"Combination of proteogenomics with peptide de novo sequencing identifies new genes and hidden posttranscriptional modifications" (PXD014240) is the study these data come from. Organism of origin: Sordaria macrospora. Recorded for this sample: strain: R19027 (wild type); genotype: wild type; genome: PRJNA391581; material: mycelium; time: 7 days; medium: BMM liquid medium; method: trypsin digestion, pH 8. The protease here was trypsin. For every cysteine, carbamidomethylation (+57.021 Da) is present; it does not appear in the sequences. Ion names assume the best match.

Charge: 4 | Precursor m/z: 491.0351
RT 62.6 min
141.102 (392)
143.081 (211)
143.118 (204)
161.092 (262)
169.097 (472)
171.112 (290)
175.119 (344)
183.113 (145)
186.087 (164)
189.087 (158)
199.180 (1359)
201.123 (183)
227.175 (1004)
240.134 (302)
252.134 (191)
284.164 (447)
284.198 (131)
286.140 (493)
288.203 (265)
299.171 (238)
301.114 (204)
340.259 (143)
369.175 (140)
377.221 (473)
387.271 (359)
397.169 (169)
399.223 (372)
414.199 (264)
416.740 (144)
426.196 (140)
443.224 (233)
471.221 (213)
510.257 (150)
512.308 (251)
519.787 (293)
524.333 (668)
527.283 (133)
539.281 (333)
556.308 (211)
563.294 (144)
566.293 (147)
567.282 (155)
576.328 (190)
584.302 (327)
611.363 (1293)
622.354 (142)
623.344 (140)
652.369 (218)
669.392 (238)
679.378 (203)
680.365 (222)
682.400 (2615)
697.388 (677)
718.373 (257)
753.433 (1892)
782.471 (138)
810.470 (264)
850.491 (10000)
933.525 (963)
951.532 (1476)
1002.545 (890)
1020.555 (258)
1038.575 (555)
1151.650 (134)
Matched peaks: 175.119 [y1 +R], 288.203 [y2 +I], 387.271 [y3 +V], 524.333 [y4 +H], 611.363 [y5 +S], 682.400 [y6 +A], 753.433 [y7 +A], 377.221 [y7(2+)], 850.491 [y8 +P], 284.164 [y8(3+)], 951.532 [y9 +T], 1038.575 [y10 +S], 519.787 [y10(2+)], 1151.650 [y11 +L], 576.328 [y11(2+)], 227.175 [b2 +LL], 340.259 [b3 +I], 697.388 [b7], 810.470 [b8 +I], 416.740 [y8-18(2+)], 933.525 [y9-18], 1020.555 [y10-18], 622.354 [b6-18], 623.344 [b6-17], 679.378 [b7-18], 680.365 [b7-17], 199.180 [a2], 669.392 [a7], 782.471 [a8], 141.102 [internal PA-28], 143.081 [internal AA], 143.118 [internal IG-28], 161.092 [internal ST-28], 169.097 [internal PA], 171.112 [internal IG], 183.113 [internal LS-18], 186.087 [internal GQ], 189.087 [internal ST], 201.123 [internal LS], 240.134 [internal PAA], 284.198 [internal LIG], 286.140 [internal DGI], 299.171 [internal IGQ], 301.114 [internal GQD], 399.223 [internal DGIL], 414.199 [internal IGQD], 563.294 [internal PAASHV]
Hits:
#1 LLIGQDGILSTPAASHVIR	99%
PTMs: none
Precursor mass error: +0.4 ppm
Share of listed intensity explained: 88%
Bond coverage: 14 of 18
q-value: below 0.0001
Neutral mass: 1960.111 Da
Order not fixed by the main ion series: G4-G7